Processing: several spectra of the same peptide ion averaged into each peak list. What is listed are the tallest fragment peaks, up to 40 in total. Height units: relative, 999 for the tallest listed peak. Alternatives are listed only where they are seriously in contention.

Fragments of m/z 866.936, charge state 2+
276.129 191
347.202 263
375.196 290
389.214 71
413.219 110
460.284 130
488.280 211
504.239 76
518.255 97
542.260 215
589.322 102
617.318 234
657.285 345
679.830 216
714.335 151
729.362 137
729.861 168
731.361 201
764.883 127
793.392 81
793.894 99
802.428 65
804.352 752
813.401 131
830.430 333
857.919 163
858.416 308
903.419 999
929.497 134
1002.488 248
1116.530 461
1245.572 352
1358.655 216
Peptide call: FGAVLENVVFDEHTR
Reliability: near certain
Alternative assignments: -
Chemical formula: C78H117N21O24
Matched intensity: 93%
Cleavages seen: 12 of 14
Order not fixed by the main ion series: H13-R15
Matched peaks:
m/z 276.129: b3
m/z 347.202: a4
m/z 375.196: b4
m/z 413.219: y3
m/z 460.284: a5
m/z 488.280: b5
m/z 542.260: y4
m/z 589.322: a6
m/z 617.318: b6
m/z 657.285: y5
m/z 679.830: y11^2
m/z 714.335: b7-NH3
m/z 731.361: b7
m/z 764.883: y13^2
m/z 793.392: y14^2
m/z 793.894: y14^2 isotope
m/z 802.428: a8
m/z 804.352: y6
m/z 813.401: b8-NH3
m/z 830.430: b8
m/z 857.919: precursor-H2O^2
m/z 858.416: precursor-NH3^2
m/z 903.419: y7
m/z 929.497: b9
m/z 1002.488: y8
m/z 1116.530: y9
m/z 1245.572: y10
m/z 1358.655: y11

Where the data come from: The sample was taken from Zea mays. The fragmentation method was CID.